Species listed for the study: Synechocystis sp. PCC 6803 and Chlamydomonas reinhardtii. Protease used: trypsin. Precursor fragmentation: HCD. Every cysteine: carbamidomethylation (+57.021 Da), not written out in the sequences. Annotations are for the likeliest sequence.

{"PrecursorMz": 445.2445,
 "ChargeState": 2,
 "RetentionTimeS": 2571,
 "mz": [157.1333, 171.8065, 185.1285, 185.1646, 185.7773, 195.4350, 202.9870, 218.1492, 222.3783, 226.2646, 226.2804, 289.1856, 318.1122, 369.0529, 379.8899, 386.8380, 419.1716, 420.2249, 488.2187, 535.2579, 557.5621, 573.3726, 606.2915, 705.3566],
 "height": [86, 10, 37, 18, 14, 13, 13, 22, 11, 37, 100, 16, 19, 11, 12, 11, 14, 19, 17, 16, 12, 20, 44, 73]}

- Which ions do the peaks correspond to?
  - 218.15: y2 +AK
- 289.19: y3 +A
- 420.22: y4 +M
- 535.26: y5 +D
- 606.29: y6 +A
- 705.36: y7 +V
- 185.13: b2 +AL
- 157.13: a2
- 318.11: int ADM

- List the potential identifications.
  ALVADMAAK (99%)

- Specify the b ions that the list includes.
  b2.

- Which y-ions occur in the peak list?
  y2, y3, y4, y5, y6 and y7.